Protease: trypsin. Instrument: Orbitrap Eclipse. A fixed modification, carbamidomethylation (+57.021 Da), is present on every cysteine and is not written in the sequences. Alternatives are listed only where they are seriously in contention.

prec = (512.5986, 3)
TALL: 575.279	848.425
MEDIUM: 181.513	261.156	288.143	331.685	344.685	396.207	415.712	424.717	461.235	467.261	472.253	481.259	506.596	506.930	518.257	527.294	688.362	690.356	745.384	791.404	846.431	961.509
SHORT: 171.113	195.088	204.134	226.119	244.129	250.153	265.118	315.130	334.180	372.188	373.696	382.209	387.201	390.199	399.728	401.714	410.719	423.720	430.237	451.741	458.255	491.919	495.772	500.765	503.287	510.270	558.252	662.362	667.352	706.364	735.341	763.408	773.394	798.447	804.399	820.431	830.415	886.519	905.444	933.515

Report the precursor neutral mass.
By the relation M = (m/z − 1.00728) × 3, M is 1534.774 Da.

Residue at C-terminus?
That is lysine (K).

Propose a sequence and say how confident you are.
LRQEYTGLGGAENK
Estimated confidence: 0.99

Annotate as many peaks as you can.
m/z 171.113: GL internal
m/z 244.129: y(2)-NH3
m/z 261.156: y(2)
m/z 265.118: YT internal
m/z 288.143: y(6)(2+)
m/z 315.130: AEN internal
m/z 344.685: y(7)(2+)
m/z 372.188: y(3)-H2O
m/z 387.201: b(6)-H2O(2+)
m/z 390.199: y(3)
m/z 396.207: b(6)(2+)
m/z 415.712: b(7)-H2O(2+)
m/z 423.720: y(9)(2+)
m/z 424.717: b(7)(2+)
m/z 461.235: y(4)
m/z 472.253: b(8)-H2O(2+)
m/z 481.259: b(8)(2+)
m/z 500.765: b(9)-H2O(2+)
m/z 506.596: precursor-H2O(3+)
m/z 506.930: precursor-H2O(3+) iso1
m/z 510.270: b(4)-NH3
m/z 518.257: y(5)
m/z 527.294: b(4)
m/z 558.252: y(6)-NH3
m/z 575.279: y(6)
m/z 662.362: a(5)
m/z 688.362: y(7)
m/z 690.356: b(5)
m/z 745.384: y(8)
m/z 763.408: a(6)
m/z 773.394: b(6)-H2O
m/z 791.404: b(6)
m/z 820.431: a(7)
m/z 830.415: b(7)-H2O
m/z 846.431: y(9)
m/z 848.425: b(7)
m/z 933.515: a(8)
m/z 961.509: b(8)

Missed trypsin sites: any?
n = 1; after R2.

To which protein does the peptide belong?
Lipid desaturase domain-containing protein (CHLRE_16g673001v5, A0A2K3CVL1), residues 91 to 104 (not unique: other genes encoding it, 1).